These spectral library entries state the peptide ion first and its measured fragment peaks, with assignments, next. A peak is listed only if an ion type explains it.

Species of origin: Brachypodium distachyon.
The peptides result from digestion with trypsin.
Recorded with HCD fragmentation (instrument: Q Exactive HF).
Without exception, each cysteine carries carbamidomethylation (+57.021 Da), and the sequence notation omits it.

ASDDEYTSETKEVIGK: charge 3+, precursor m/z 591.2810
129.10 85 y1-H2O
130.09 23 y1-NH3
131.08 98 a2
136.08 100 imm. Y
141.07 20 b2-H2O
143.12 8 internal-IG-CO
147.11 38 y1
159.08 77 b2
171.11 10 internal-IG
175.07 12 internal-SD-CO
185.05 16 internal-SD-H2O
186.12 23 y2-H2O
189.09 7 internal-TS
203.07 30 internal-SD
204.13 99 y2
217.08 14 internal-SE
231.06 38 internal-DD
237.12 9 internal-YT-CO
245.08 30 internal-DE
256.09 22 b3-H2O
265.12 19 internal-YT
274.10 8 b3
317.22 41 y3
318.09 22 internal-SDD
360.10 46 internal-DDE
416.28 12 y4
447.13 13 internal-SDDE
495.77 8 y9(2+)
545.32 14 y5
546.31 8 y10(2+)
627.82 11 y11(2+)
673.41 10 y6
749.86 13 y13(2+)
774.46 18 y7
807.38 10 y14(2+)
850.89 8 y15(2+)
903.49 14 y8
990.54 45 y9
1091.60 35 y10
1254.63 12 y11
Match confidence: firm, 99%

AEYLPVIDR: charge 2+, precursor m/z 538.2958
112.09 1 imm. R-NH3
136.08 80 imm. Y
158.09 2 y1-NH3
169.13 6 internal-PV-CO
173.09 31 a2
175.12 29 y1
197.13 7 internal-PV
201.09 54 b2
201.12 4 internal-ID-CO
229.12 2 internal-ID
249.16 14 internal-YL-CO
265.12 2 internal-EY-CO
273.12 2 y2-NH3
277.16 3 internal-YL
290.15 2 y2
293.11 2 internal-EY
300.18 8 y5(2+)
310.21 2 internal-LPV
336.15 2 a3
346.14 1 b3-H2O
364.15 38 b3
386.20 3 y3-NH3
403.23 6 y3
502.30 4 y4
581.34 1 y5-H2O
582.32 3 y5-NH3
599.35 100 y5
712.43 13 y6
875.50 23 y7
986.53 1 y8-H2O
Match confidence: firm, 99%

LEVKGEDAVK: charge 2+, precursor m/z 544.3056
129.10 100 y1-H2O
130.09 28 y1-NH3
143.12 6 internal-AV-CO
147.11 49 y1
171.11 5 internal-AV
215.14 35 a2
228.17 13 y2-H2O
243.13 52 b2
246.18 9 y2
317.22 11 y3
342.20 4 b3
373.14 6 internal-GEDA
373.71 10 y7(2+)
423.24 15 y8(2+)
432.25 4 y4
478.76 11 y9-H2O(2+)
487.76 5 y9(2+)
600.30 14 y6-H2O
618.31 37 y6
728.39 4 y7-H2O
746.40 26 y7
771.39 5 b7
842.43 8 b8
845.48 22 y8
941.50 4 b9
974.51 4 y9
Match confidence: firm, 99%